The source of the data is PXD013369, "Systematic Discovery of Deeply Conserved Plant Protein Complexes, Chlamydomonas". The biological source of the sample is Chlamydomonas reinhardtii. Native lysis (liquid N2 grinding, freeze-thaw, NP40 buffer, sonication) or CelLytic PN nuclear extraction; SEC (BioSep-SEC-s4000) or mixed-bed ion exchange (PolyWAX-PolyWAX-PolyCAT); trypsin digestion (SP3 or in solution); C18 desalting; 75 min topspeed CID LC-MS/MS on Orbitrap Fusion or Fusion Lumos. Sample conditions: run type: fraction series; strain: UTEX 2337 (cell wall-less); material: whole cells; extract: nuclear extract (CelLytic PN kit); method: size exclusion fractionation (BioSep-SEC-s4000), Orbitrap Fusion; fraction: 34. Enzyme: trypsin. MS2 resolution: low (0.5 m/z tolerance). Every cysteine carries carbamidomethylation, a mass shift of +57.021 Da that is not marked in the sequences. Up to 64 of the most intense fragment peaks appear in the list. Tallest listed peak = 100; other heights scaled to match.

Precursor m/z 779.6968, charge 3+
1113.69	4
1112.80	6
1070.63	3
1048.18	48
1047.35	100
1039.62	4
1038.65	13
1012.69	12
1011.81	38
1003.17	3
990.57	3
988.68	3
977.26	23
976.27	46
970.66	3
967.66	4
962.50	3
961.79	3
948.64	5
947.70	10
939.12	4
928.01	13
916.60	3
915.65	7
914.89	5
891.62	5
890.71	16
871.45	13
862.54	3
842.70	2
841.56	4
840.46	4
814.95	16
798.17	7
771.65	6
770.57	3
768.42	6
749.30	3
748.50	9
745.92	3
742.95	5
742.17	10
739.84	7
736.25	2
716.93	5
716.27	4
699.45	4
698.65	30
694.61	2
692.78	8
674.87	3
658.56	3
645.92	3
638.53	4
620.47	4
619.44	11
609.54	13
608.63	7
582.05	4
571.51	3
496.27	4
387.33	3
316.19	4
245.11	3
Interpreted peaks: 1047.35 (y21++); 976.27 (y19++); 1011.81 (y20++); 698.65 (y21+++); 890.71 (y17++); 742.17 (y22+++); 947.70 (y18++); 638.53 (y12++); 316.19 (b3); 245.11 (b2); 387.33 (b4); 990.57 (y9)
Possible sequences:
* IMAAGNGQYGVLGDGVDHSYNAK (prob. 99%)
Precursor mass error: -7.3 ppm
Bond coverage: 8 of 22
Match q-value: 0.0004
Organism: Chlamydomonas reinhardtii
Residues the ladder does not order: G7-V11, L12-D14, G15-K23